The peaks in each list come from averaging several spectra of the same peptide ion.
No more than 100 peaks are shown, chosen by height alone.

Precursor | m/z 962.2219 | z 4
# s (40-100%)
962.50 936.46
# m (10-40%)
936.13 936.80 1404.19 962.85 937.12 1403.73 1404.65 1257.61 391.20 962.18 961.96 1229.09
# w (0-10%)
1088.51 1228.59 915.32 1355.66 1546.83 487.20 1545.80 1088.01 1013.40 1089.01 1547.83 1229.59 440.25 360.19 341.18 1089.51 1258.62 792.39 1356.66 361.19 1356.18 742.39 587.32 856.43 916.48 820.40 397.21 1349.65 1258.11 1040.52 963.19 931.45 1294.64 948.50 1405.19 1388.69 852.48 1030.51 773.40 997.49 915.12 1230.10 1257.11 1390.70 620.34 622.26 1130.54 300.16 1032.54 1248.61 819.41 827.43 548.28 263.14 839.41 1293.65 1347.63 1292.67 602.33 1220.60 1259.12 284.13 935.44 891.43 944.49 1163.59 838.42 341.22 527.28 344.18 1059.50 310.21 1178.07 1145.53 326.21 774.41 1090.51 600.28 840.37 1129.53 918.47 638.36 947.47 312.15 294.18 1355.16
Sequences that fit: {"LQVAAGMANPSPPVGPALGQQGVN[Deamidated]IM[Oxidation]EFC[Carbamidomethyl]KAFNAKTD": "90%"}
Mods: deamidation on N24, oxidation on M26 and carbamidomethylation on C29; Calculated mass: 3844.8587 Da; Backbone bonds with an ion: 12 of 36; Organism: Escherichia coli; Order not fixed by the main ion series: L1-V3, A5-A8, P10-S11, P13-V14, P16-L18, G22-F32, N33-D37
What each peak is: y5+ at 548.28; y16++ at 931.45; y18++ at 1059.50; y19++ at 1088.01; y22++ at 1228.59; y22+++ at 819.41; y23++ at 1257.11; y23+++ at 838.42; y25++ at 1355.16; y26++ at 1403.73; y26+++ at 936.13; y28+++ at 997.49; y33+++ at 1145.53; b3+ at 341.22; b8+ at 742.39; b9+ at 856.43; b11+ at 1040.52; b15+ at 1390.70; y23-NH3++ at 1248.61; b9-NH3+ at 839.41; internal-PPV at 294.18; y26+++ isotope at 936.46; y26+++ 2nd isotope at 936.80; y26+++ 3rd isotope at 937.12; y19++ isotope at 1088.51; y19++ 2nd isotope at 1089.01; y19++ 3rd isotope at 1089.51; y22++ isotope at 1229.09; y22++ 2nd isotope at 1229.59; y22++ 3rd isotope at 1230.10

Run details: The specimen is from Escherichia coli. The peptide ions were fragmented by HCD.